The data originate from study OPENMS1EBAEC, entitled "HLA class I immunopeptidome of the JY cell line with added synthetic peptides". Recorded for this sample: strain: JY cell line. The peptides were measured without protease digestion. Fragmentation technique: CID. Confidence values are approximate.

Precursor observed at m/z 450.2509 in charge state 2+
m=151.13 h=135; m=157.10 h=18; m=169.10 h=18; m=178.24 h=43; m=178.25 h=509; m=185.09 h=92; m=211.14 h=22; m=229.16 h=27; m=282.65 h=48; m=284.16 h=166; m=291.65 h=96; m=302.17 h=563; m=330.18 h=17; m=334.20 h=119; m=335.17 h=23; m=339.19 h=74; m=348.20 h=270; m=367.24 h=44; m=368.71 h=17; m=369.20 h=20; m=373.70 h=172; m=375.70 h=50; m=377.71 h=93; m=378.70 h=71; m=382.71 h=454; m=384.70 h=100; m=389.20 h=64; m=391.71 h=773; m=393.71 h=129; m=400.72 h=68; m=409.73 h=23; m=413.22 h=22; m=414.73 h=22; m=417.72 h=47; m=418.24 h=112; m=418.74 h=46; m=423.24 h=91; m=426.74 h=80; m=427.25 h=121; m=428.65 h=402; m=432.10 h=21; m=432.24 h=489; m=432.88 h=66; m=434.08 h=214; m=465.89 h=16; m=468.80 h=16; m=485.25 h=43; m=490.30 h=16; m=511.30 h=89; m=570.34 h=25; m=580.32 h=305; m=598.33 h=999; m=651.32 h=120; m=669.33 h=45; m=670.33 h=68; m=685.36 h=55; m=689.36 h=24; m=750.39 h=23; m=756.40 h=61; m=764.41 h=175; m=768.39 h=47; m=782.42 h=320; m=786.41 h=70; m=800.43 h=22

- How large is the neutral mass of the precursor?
  From (m/z − 1.00728) × 2 we get 898.487 Da.

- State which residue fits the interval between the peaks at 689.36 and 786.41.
  The gap is 97.05, which matches proline (P), residue mass 97.05.

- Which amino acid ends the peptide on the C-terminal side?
  It is valine (V).

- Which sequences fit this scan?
  LPRGSSPSV
Assignment confidence: 99%
Next best: n/a

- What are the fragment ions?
  302.17 = y3, 389.20 = y4, 689.36 = y7, 786.41 = y8, 393.71 = y8 2+, 211.14 = b2, 367.24 = b3, 511.30 = b5, 598.33 = b6, 348.20 = b7 2+, 782.42 = b8, 391.71 = b8 2+, 284.16 = y3-H2O, 768.39 = y8-H2O, 384.70 = y8-H2O 2+, 580.32 = b6-H2O, 339.19 = b7-H2O 2+, 764.41 = b8-H2O, 382.71 = b8-H2O 2+, 570.34 = a6, 157.10 = SP-CO internal, 185.09 = SP internal, 485.25 = PRGSS internal

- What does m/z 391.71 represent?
  m/z 391.71 is b8 2+: the first 8 residues (LPRGSSPS), charge 2+.